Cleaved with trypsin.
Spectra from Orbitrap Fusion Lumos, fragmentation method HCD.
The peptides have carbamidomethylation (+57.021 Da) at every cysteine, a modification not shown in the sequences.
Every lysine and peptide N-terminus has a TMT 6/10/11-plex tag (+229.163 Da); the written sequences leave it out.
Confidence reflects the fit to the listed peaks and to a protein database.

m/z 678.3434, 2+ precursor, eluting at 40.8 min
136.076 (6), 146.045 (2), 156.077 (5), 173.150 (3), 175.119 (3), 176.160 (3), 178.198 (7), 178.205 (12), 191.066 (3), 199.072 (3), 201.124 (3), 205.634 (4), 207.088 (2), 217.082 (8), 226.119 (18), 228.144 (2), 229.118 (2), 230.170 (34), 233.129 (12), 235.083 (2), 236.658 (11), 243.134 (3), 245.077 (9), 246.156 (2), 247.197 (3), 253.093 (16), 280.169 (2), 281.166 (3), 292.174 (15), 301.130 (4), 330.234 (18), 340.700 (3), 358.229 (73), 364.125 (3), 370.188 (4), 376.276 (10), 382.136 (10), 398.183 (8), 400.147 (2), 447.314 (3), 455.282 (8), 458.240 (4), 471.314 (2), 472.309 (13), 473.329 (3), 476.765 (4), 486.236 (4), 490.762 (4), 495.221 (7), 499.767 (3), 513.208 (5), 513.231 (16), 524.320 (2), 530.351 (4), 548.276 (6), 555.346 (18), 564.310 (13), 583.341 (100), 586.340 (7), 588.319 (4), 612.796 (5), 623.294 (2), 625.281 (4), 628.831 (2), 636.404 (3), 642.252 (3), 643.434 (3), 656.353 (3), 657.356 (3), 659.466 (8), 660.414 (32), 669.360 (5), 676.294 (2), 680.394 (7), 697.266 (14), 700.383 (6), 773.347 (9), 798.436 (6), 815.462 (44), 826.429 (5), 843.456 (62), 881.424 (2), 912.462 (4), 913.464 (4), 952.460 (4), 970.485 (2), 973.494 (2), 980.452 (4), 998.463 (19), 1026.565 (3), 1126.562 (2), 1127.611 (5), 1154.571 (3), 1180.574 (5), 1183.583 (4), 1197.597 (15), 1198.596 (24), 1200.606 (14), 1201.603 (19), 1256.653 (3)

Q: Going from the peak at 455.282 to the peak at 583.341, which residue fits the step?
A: Measured gap 128.059 versus residue mass 128.059: a match to glutamine (Q).

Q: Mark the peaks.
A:
* 513.231 = y4
* 676.294 = y5 +Y
* 773.347 = y6 +P
* 998.463 = y8 +PQ
* 358.229 = b1 +Q
* 455.282 = b2 +P
* 583.341 = b3 +Q
* 680.394 = b4 +P
* 843.456 = b5 +Y
* 490.762 = b6++ +H
* 548.276 = b7++ +N(deam)
* 612.796 = b8++ +E
* 243.134 = y2-H2O
* 495.221 = y4-H2O
* 980.452 = y8-H2O
* 826.429 = b5-NH3
* 330.234 = a1
* 555.346 = a3
* 815.462 = a5
* 364.125 = internal-HN(deam)E-H2O
* 382.136 = internal-HN(deam)E
* 398.183 = internal-PYH
* 486.236 = internal-PQPY
* 513.208 = internal-PYHN(deam)
* 623.294 = internal-PQPYH
* 642.252 = internal-PYHN(deam)E
* 136.076 = Imm-Y
* 230.170 = intact tag

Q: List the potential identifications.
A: QPQPYHN(deam)EL
Confidence: near certain

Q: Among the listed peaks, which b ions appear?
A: b1, b2, b3, b4, b5, b6, b7 and b8.